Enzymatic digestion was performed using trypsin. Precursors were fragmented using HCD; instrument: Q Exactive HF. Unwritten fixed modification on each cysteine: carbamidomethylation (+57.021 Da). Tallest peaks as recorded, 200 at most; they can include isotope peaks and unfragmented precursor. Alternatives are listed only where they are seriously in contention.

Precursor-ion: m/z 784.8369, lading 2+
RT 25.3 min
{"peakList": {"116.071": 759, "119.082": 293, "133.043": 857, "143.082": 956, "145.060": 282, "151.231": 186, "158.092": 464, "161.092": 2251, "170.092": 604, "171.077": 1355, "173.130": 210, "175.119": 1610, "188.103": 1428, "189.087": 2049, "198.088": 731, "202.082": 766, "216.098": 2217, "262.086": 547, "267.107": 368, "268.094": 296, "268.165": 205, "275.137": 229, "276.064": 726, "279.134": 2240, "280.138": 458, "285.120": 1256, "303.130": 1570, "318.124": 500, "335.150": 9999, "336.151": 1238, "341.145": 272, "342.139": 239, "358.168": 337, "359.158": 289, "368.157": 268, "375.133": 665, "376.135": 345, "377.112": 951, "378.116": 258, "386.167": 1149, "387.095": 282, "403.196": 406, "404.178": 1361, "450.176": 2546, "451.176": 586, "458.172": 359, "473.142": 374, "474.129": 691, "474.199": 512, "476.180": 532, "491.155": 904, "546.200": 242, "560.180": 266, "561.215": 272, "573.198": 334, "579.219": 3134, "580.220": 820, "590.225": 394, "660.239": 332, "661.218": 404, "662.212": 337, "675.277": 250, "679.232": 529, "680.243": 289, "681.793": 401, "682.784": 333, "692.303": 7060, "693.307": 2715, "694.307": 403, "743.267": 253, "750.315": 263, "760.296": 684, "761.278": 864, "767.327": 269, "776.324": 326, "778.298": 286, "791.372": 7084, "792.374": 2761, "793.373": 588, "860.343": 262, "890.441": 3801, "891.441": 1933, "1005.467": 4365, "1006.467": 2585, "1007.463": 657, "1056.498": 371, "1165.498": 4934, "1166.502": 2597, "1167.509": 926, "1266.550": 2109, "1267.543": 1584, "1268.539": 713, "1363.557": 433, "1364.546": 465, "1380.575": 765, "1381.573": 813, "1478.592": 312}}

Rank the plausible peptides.
TSNTCDVVLEDCR
Probability correct: 0.99

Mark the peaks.
133.043 imm(C(cam)) | 158.092 y1-NH3 | 161.092 a2 | 171.077 b2-H2O | 175.119 y1 | 188.103 int NT-CO | 189.087 b2 | 198.088 int NT-H2O | 202.082 int SN | 216.098 int NT | 262.086 int TC | 275.137 a3 | 276.064 int CD | 285.120 b3-H2O | 303.130 b3 | 318.124 y2-NH3 | 335.150 y2 | 336.151 y2 isotope | 375.133 int CDV | 376.135 int CDV isotope | 377.112 int TCD | 378.116 int TCD isotope | 386.167 b4-H2O | 404.178 b4 | 450.176 y3 | 451.176 y3 isotope | 474.199 int CDVV | 476.180 int TCDV | 491.155 int NTCD | 546.200 b5-H2O | 579.219 y4 | 580.220 y4 isotope | 661.218 b6-H2O | 662.212 b6-NH3 | 675.277 y5-NH3 | 679.232 b6 | 681.793 y11-H2O 2+ | 692.303 y5 | 693.307 y5 isotope | 694.307 y5 2nd isotope | 760.296 b7-H2O | 761.278 b7-NH3 | 776.324 prec-NH3 2+ | 778.298 b7 | 791.372 y6 | 792.374 y6 isotope | 793.373 y6 2nd isotope | 860.343 b8-NH3 | 890.441 y7 | 891.441 y7 isotope | 1005.467 y8 | 1006.467 y8 isotope | 1007.463 y8 2nd isotope | 1165.498 y9 | 1166.502 y9 isotope | 1167.509 y9 2nd isotope | 1266.550 y10 | 1363.557 y11-NH3

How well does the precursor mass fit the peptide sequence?
Against the calculated m/z of 784.8376, the error is -0.9 ppm.

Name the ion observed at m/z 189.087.
Ion b2 is the peak at m/z 189.087: the first 2 residues (TS), charge 1+.